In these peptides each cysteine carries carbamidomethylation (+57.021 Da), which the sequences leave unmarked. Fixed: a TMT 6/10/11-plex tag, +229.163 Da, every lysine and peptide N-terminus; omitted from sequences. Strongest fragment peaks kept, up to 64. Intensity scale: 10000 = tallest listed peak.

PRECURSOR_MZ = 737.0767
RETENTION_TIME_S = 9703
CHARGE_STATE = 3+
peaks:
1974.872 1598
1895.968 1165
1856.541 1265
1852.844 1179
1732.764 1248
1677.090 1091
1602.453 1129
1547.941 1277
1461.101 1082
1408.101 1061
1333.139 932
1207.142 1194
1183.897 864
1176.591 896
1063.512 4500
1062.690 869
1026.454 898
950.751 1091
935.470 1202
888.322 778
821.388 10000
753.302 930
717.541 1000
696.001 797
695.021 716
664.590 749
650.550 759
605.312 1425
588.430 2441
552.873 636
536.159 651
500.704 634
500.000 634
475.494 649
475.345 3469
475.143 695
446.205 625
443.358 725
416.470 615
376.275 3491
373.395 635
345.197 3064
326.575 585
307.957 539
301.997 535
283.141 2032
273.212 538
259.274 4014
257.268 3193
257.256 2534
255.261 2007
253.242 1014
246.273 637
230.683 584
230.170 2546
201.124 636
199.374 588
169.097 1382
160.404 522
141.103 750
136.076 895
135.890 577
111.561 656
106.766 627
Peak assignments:
mz,ion
136.076,Imm-Y
230.170,whole tag
283.141,int(PAN)
345.197,b1
376.275,y1
446.205,int(PANY)
475.345,y2
588.430,y3
605.312,b3
821.388,b5
1063.512,b7
1176.591,b8
Best hit: DPYTDIELPANYIVK
Posterior probability: 0.99
Molecular formula: C97[13C]8H163N19[15N]2O30; Error: -0.0 ppm; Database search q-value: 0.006; Organism: Mytilus galloprovincialis; Precursor neutral mass: 2208.208 Da; Residues the ladder does not order: P2-Y3, T4-D5, I6-E7, P9-Y12

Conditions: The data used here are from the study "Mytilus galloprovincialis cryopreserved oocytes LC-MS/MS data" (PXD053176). Derived from Mytilus galloprovincialis. Digestion of the proteins employed trypsin. Instrument = LTQ Orbitrap Elite.